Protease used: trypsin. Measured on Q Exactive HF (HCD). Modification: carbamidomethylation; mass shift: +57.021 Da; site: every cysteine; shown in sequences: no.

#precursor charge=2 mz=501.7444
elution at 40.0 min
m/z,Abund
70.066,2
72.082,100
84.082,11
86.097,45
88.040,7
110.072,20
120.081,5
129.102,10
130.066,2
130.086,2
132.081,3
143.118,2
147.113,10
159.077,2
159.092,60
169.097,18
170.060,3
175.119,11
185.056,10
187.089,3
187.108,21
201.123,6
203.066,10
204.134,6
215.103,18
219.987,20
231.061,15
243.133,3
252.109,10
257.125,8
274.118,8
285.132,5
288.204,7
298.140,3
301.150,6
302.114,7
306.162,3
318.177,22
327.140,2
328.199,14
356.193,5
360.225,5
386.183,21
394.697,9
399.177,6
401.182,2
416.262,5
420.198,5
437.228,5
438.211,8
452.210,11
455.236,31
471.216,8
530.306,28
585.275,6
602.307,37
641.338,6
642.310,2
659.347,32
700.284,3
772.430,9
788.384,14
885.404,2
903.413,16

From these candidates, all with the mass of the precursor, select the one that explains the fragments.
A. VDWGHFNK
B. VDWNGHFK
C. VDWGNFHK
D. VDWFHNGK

Candidate D, VDWFHNGK. Count of matched b and y ions: 9 for A, 8 for B, 8 for C and 11 for D.

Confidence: firm, 99%
Fragment matches: 72.08 imm V, 84.08 imm K-NH3, 88.04 imm D, 110.07 imm H, 120.08 imm F, 129.10 y1-H2O, 130.09 y1-NH3, 147.11 y1, 159.09 imm W, 187.11 a2, 204.13 y2, 215.10 b2, 252.11 internal-HN, 274.12 internal-DW-CO, 301.15 y3-NH3, 302.11 internal-DW, 318.18 y3, 386.18 y6-NH3^2+, 394.70 y6^2+, 399.18 internal-FHN, 401.18 b3, 437.23 y4-H2O, 438.21 y4-NH3, 452.21 y7^2+, 455.24 y4, 471.22 internal-WFH, 585.28 y5-NH3, 602.31 y5, 788.38 y6, 885.40 y7-H2O, 903.41 y7
Likely also present: NDLENQLR, 2+, precursor 501.25. Ions: 175.12 y1, 288.20 y2, 416.26 y3, 530.31 y4, 659.35 y5, 772.43 y6